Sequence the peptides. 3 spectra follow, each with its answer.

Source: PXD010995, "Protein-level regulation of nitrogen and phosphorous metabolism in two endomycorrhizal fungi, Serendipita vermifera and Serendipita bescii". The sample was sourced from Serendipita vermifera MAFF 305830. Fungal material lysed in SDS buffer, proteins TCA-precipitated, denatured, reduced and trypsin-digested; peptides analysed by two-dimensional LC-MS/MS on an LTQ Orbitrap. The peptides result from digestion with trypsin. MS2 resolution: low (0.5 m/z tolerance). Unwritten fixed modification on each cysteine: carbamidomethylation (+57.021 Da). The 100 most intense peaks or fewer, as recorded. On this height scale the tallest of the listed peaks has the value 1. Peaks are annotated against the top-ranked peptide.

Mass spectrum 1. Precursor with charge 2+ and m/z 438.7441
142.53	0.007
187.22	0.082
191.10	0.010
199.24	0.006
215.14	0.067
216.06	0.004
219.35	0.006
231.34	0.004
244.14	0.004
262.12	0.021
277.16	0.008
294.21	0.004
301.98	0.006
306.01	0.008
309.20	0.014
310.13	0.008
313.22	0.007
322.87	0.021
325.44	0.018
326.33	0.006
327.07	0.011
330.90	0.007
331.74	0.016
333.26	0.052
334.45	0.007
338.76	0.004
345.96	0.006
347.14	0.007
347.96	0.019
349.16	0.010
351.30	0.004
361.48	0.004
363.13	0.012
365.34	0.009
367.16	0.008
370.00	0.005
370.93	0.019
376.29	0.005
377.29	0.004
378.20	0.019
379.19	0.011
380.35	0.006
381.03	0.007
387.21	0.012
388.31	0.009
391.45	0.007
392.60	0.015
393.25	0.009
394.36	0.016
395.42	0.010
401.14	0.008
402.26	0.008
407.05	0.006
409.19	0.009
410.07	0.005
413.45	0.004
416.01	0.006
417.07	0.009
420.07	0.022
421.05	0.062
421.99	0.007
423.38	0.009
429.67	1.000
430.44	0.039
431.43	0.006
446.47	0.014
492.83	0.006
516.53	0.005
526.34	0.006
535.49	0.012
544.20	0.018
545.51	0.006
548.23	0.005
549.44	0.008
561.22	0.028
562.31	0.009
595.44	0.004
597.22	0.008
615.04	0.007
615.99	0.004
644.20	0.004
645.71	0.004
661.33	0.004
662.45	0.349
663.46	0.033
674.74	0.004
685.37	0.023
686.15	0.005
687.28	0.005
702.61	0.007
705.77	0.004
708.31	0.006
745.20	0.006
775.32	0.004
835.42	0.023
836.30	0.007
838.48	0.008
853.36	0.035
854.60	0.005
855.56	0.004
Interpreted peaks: y2 +SR at 262.12, y3 +A at 333.26, y5 +DI at 561.22, y6 +T at 662.45, b2 +TL at 215.14, y6-H2O^2+ at 322.87, b7-NH3 at 685.37, a2 at 187.22, p-H2O^2+ at 429.67, y5 M+1 at 562.31, y6 M+1 at 663.46
Assignment: TLTDIASR (confidence 0.98)
PTMs: none | Elemental formula: C36H65N11O14 | Source protein: mannan endo-1,4-beta-mannosidase (M408DRAFT_325950, A0A0C3B8J9)

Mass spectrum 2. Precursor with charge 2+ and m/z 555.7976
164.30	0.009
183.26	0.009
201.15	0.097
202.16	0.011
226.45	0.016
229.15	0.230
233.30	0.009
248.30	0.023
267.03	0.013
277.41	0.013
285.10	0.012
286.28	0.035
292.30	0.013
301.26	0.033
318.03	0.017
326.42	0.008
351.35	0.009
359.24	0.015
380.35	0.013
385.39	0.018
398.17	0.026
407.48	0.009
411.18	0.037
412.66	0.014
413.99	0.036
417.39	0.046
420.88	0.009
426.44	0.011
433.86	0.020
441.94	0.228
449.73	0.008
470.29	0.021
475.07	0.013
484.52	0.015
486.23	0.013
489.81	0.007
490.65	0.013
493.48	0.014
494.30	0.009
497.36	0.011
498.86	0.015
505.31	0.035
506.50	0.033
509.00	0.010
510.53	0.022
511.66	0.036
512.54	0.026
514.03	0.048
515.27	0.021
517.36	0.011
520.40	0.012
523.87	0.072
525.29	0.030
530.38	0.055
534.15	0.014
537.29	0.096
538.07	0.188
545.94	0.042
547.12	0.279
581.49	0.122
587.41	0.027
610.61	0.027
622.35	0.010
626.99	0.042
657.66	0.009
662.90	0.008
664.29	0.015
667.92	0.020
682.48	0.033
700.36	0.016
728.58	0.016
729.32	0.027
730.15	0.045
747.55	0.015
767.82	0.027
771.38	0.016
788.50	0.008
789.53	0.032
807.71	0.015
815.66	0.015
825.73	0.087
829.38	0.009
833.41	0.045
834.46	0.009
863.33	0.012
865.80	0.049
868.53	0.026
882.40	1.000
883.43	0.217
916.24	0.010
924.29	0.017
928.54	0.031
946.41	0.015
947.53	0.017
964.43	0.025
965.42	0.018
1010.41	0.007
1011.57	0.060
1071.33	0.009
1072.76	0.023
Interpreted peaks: y2 +TK at 248.30, y3 +Y at 411.18, y5 +GL at 581.49, y7 +PF at 825.73, y8 +G at 882.40, y8^2+ at 441.94, y9 +E at 1011.57, b2 +VE at 229.15, b3 +G at 286.28, b5 +PF at 530.38, b6 +G at 587.41, b9 +LYT at 964.43, b7-H2O at 682.48, a2 at 201.15, p-H2O^2+ at 547.12, y8 M+1 at 883.43, b9 M+1 at 965.42
Assignment: VEGPFGLYTK (confidence 0.99)
PTMs: none | Elemental formula: C53H79N11O15 | Source protein: Uncharacterized protein (M408DRAFT_66421, A0A0C2WX76)

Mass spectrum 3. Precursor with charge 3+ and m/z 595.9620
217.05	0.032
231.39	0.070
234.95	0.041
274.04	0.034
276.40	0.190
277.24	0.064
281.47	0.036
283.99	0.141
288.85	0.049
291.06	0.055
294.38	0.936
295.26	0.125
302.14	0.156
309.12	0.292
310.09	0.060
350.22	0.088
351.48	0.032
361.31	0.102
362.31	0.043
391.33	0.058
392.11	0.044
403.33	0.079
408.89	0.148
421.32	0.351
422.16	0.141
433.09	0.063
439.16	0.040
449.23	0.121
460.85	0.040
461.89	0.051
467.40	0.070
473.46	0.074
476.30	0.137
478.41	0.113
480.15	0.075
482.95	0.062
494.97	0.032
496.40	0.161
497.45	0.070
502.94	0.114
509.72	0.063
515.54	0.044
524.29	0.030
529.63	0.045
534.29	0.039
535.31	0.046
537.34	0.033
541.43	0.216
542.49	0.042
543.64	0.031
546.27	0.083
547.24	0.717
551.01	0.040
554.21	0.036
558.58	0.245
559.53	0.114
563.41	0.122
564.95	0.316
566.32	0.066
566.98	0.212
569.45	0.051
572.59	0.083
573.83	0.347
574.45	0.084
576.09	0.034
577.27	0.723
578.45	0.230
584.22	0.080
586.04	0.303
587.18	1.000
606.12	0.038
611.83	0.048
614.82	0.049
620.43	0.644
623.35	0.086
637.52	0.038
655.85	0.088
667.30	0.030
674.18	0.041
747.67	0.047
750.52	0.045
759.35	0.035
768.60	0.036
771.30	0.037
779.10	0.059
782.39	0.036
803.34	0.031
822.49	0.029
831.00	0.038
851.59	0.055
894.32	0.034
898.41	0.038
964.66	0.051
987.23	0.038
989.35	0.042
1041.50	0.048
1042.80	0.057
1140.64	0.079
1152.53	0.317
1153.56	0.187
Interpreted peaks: y3 +GER at 361.31, y4 +D at 476.30, y5 +A at 547.24, y9^2+ at 502.94, y10^2+ +Q at 566.98, y11^2+ +L at 623.35, b5 at 541.43, b7 +LQ at 782.39, b10 +EDN at 1140.64, b11^2+ +V at 620.43, b12^2+ +A at 655.85, b5 M+1 at 542.49
Assignment: LVDNVLQEDNVADGER (confidence 0.90)
PTMs: none | Elemental formula: C73H120N22O30 | Source protein: Ricin B lectin domain-containing protein (M408DRAFT_328562, A0A0C2XL12)